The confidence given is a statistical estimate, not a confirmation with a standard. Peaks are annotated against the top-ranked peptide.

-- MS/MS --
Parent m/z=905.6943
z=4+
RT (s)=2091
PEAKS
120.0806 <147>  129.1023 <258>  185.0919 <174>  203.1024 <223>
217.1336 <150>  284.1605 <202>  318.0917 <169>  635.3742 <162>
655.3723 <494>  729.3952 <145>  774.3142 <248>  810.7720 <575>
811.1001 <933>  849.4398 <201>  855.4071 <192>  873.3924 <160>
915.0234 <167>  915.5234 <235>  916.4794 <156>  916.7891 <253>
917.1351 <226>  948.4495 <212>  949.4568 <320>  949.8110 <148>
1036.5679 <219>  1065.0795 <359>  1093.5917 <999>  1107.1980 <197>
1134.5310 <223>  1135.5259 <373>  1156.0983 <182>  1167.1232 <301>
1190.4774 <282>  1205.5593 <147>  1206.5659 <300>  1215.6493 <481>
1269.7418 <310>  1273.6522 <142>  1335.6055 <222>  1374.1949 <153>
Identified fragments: 1269.7418 = y11 | 635.3742 = y11^2 | 915.0234 = y17^2 | 1036.5679 = y20^2 | 1065.0795 = y21^2 | 1093.5917 = y22^2 | 729.3952 = y22^3 | 1167.1232 = y23^2 | 1215.6493 = y24^2 | 810.7720 = y24^3 | 1374.1949 = y27^2 | 203.1024 = b2 | 873.3924 = b10 | 1190.4774 = b13 | 129.1023 = y1-H2O | 185.0919 = b2-H2O | 284.1605 = b3-H2O | 120.0806 = immonium F | 811.1001 = y24^3 iso1 | 915.5234 = y17^2 iso1
Proposed peptide: TTVGDGGGEVSDDPFGGGGESSSGLKPMPSIRSLLQK [80%] or TTVGDGGGDVSEDPFGGGGESSSGLKPMPSIRSLLQK [10%]
Another sequence also explains some of the peaks.

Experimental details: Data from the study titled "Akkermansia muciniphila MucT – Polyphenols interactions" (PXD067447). Organism: Akkermansia muciniphila ATCC BAA-835. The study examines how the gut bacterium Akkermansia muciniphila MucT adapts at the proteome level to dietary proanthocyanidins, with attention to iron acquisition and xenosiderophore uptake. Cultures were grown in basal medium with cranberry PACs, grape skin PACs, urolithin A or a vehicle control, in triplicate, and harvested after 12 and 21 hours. Experimental condition: strain: MucT (ATCC BAA-835); material: cells; medium: basal medium; treatment: vehicle control; time: 12 h. Enzymatic digestion was performed using trypsin. Peptides were fragmented with HCD and the spectra were recorded on Orbitrap Exploris 480.